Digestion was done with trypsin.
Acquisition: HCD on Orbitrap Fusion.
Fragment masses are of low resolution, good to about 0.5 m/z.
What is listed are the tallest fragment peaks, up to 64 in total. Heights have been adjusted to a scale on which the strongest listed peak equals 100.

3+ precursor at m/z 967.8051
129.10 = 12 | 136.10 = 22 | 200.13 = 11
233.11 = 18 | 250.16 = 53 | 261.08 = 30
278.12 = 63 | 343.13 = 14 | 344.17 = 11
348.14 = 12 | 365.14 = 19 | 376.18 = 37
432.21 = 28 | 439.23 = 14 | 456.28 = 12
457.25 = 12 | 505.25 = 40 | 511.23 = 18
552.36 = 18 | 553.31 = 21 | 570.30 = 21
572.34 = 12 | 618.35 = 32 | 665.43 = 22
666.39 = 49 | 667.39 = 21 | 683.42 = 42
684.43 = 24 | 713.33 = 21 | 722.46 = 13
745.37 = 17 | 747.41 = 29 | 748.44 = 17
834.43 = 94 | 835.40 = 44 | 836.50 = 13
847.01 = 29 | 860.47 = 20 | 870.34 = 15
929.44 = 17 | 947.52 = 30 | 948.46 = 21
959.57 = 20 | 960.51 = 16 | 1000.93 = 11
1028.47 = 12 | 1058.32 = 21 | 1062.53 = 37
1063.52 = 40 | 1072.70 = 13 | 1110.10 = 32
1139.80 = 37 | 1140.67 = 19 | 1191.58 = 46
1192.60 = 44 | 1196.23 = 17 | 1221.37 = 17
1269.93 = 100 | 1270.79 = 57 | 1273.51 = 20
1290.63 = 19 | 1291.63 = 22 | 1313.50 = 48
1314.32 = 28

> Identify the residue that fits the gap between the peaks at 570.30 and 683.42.
Difference 113.12, in line with leucine or isoleucine (L/I) (residue mass 113.08).

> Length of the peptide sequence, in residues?
The peptide is 26 residues long.

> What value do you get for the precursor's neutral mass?
The calculation (m/z − 1.00728) × 3 returns 2900.393 Da.

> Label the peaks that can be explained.
376.18	y3
505.25	y4
618.35	y5
747.41	y6
834.43	y7
947.52	y8
1062.53	y9
1191.58	y10
1290.63	y11
1110.10	y20(2+)
343.13	b3
456.28	b4
570.30	b5
683.42	b6
929.44	y8-H2O
439.23	b4-NH3
552.36	b5-H2O
553.31	b5-NH3
665.43	b6-H2O
666.39	b6-NH3
847.01	b16-H2O(2+)
667.39	b6-NH3+i
684.43	b6+i
748.44	y6+i
835.40	y7+i
948.46	y8+i

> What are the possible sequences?
QTLINIPALNDSDSEVEDISEIESNR
Reliability: confident

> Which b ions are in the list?
b3, b4, b5 and b6.